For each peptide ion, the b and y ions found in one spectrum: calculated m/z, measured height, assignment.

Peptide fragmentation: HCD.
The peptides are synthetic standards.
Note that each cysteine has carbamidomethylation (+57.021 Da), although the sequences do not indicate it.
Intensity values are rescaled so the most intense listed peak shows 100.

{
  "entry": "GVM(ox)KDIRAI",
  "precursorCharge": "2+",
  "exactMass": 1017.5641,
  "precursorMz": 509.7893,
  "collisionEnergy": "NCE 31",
  "Mz": [132.102, 157.097, 203.139, 304.133, 330.673, 358.227, 359.240, 408.723, 431.744, 444.242, 472.324, 481.279, 547.254, 587.351, 660.339, 715.446, 862.482],
  "ab": [2, 30, 2, 16, 1, 10, 17, 6, 91, 3, 100, 7, 18, 84, 2, 69, 32],
  "assignment": ["y1", "b2", "y2", "b3", "b6(2+)", "y6(2+)", "y3", "b7(2+)", "y7(2+)", "b8(2+)", "y4", "y8(2+)", "b5", "y5", "b6", "y6", "y7"]
}

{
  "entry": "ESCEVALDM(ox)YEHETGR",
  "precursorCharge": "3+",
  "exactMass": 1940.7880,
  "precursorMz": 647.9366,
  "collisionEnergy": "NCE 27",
  "Mz": [217.082, 232.140, 300.148, 333.188, 377.113, 446.201, 462.231, 506.155, 519.719, 577.233, 599.290, 605.224, 633.775, 669.293, 718.827, 728.332, 783.349, 863.364, 891.396, 906.880, 1153.458],
  "ab": [3, 1, 2, 3, 3, 1, 4, 3, 7, 25, 6, 2, 33, 100, 39, 3, 18, 8, 3, 1, 2],
  "assignment": ["b2", "y2", "y5(2+)", "y3", "b3", "y7(2+)", "y4", "b4", "y8(2+)", "y9(2+)", "y5", "b5", "y10(2+)", "y11(2+)", "y12(2+)", "y6", "y13(2+)", "y14(2+)", "y7", "y15(2+)", "y9"]
}

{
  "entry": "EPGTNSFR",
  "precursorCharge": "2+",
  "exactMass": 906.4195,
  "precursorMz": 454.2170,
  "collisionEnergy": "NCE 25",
  "Mz": [175.119, 227.103, 262.135, 312.659, 322.187, 341.169, 389.696, 409.219, 523.262, 624.310, 681.331, 778.384],
  "ab": [18, 2, 4, 3, 23, 9, 23, 84, 100, 9, 75, 1],
  "assignment": ["y1", "b2", "y4(2+)", "y5(2+)", "y2", "y6(2+)", "y7(2+)", "y3", "y4", "y5", "y6", "y7"]
}

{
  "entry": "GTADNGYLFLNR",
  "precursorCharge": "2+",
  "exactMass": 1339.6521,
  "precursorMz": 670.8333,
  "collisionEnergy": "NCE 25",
  "Mz": [159.076, 175.119, 230.114, 289.162, 345.140, 402.246, 459.183, 498.767, 516.205, 549.314, 556.280, 591.799, 642.323, 662.398, 825.462, 882.483, 996.526, 1052.505, 1111.553, 1182.590],
  "ab": [21, 10, 4, 34, 17, 47, 7, 4, 4, 100, 2, 11, 2, 95, 42, 84, 52, 2, 46, 21],
  "assignment": ["b2", "y1", "b3", "y2", "b4", "y3", "b5", "y8(2+)", "b6", "y4", "y9(2+)", "y10(2+)", "y11(2+)", "y5", "y6", "y7", "y8", "b10", "y9", "y10"]
}